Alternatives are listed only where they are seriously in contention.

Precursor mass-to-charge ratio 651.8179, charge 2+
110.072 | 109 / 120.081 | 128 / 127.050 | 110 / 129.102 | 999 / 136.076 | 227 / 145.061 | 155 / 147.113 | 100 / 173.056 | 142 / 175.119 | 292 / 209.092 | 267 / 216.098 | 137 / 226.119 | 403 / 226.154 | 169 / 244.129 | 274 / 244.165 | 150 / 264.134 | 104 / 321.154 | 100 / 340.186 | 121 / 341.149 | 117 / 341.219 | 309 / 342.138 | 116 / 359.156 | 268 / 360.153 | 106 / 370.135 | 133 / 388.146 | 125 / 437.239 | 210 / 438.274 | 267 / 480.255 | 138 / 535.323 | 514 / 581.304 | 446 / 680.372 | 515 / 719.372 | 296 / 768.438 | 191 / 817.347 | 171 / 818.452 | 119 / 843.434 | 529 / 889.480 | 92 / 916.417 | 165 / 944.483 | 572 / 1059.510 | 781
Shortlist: {"DKDTYVTAAYR": 0.99}
Molecular formula: C57H87N15O20
Mass error: -3.0 ppm
Order not fixed by the main ion series: D1-K2, A8-Y10
Assignments:
| m/z | ion |
|---|---|
| 1059.510 | y9 |
| 944.483 | y8 |
| 843.434 | y7 |
| 680.372 | y6 |
| 581.304 | y5 |
| 226.119 | b2-H2O |
| 175.119 | y1 |
| 244.129 | b2 |
| 359.156 | b3 |
| 136.076 | imm Y |
| 480.255 | y4 |
| 341.149 | b3-H2O |
| 321.154 | y2-NH3 |

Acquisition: The sample is from Drosophila melanogaster. Digestion: trypsin. Acquisition details: instrument Q Exactive, fragmentation HCD.